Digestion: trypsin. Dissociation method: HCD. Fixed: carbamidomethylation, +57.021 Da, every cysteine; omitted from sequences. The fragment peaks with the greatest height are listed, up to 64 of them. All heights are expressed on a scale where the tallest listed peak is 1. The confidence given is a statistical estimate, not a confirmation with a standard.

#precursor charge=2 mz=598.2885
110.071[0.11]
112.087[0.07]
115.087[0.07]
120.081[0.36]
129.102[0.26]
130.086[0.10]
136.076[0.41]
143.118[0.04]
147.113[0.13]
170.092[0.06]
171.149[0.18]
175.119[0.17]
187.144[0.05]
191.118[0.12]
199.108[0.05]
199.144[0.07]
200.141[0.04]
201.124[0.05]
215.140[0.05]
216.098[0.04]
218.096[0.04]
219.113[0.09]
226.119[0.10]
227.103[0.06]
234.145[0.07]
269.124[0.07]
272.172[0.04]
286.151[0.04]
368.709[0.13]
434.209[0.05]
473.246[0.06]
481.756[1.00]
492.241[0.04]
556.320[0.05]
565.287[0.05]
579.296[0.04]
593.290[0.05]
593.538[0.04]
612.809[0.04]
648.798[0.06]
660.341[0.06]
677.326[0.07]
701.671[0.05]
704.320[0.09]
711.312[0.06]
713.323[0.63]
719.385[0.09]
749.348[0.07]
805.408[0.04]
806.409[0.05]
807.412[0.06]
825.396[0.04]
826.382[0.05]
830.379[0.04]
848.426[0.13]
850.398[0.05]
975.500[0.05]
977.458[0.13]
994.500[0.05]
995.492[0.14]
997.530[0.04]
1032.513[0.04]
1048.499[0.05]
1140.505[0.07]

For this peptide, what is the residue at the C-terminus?
Lysine, symbol K.

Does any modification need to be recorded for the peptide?
Modifications to report: none.

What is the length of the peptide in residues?
The peptide is 10 residues long.

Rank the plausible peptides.
FAEVCEALEK
Match confidence: 99%

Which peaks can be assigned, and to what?
m/z 120.081: imm(F)
m/z 129.102: y1-H2O
m/z 848.426: y7
m/z 147.113: y1
m/z 977.458: y8
m/z 191.118: a2
m/z 130.086: y1-NH3
m/z 219.113: b2
m/z 749.348: y6
m/z 1048.499: y9

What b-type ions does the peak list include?
b2.

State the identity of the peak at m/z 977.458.
m/z 977.458 = y8; the last 8 residues (EVCEALEK), charge 1+.

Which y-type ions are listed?
y1, y6, y7, y8 and y9.

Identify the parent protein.
Prolyl 3-hydroxylase OGFOD1 (Ogfod1, Q3U0K8, Mus musculus), residues 304 to 313.